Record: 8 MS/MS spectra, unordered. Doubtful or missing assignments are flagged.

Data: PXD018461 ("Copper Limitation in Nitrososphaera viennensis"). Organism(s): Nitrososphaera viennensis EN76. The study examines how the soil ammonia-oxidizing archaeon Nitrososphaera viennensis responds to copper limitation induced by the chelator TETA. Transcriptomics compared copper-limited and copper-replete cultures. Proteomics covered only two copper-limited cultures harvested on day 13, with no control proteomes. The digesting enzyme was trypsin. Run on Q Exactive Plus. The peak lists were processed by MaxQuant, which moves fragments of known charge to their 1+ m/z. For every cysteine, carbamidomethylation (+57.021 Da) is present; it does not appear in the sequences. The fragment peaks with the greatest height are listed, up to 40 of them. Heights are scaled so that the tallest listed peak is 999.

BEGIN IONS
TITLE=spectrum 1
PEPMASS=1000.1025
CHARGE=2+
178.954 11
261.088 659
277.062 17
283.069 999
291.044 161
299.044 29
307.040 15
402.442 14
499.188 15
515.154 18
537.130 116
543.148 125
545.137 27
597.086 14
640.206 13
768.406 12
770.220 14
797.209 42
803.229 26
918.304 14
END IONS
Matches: unknown

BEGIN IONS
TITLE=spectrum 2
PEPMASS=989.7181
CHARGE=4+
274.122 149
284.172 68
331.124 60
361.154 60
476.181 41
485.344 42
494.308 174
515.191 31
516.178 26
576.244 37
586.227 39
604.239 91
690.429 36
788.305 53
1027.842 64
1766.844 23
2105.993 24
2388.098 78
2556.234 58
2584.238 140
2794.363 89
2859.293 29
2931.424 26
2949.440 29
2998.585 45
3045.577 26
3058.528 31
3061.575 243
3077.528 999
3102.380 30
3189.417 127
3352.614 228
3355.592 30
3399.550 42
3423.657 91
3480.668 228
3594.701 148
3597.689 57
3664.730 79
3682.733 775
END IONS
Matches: unknown

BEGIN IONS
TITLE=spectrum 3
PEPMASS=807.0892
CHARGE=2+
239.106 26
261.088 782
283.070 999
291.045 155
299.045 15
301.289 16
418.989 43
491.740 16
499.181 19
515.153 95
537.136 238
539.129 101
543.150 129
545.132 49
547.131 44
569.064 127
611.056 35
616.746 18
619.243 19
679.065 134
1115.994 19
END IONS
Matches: no confident match

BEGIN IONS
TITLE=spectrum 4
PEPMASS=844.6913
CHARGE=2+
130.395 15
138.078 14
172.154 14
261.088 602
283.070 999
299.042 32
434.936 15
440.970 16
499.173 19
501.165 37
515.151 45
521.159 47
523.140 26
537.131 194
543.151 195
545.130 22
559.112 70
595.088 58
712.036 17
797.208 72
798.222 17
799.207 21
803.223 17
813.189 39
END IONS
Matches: unassigned

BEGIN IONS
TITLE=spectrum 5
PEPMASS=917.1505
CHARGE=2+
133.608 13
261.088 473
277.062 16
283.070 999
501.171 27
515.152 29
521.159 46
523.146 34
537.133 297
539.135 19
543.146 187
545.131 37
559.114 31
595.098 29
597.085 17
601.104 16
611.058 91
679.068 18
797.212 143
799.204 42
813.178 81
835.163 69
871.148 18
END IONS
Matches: none found

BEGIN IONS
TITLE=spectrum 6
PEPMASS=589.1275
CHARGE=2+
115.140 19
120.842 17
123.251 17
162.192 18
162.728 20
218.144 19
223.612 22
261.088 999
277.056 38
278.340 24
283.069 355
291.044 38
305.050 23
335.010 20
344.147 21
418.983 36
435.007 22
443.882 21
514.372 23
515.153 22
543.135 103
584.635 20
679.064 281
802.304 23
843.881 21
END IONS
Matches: none found

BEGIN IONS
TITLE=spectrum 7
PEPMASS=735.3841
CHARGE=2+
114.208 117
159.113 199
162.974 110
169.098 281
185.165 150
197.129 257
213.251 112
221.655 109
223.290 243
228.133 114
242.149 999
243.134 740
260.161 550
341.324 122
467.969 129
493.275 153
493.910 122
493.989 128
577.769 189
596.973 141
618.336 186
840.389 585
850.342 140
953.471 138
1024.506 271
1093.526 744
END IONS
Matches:
1) HLELMTDLASVQI, probability 0.90
Ions assigned:
y2 +QI	260.161
b4	493.275
b7 +MTD	840.389
b8 +L	953.471
b9 +A	1024.506
y2-H2O	242.149
y2-NH3	243.134
b10-H2O	1093.526
VQ internal	228.133

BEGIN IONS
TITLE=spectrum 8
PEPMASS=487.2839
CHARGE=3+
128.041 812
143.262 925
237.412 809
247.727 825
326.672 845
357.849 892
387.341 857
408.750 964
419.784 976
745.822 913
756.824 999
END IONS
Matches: unknown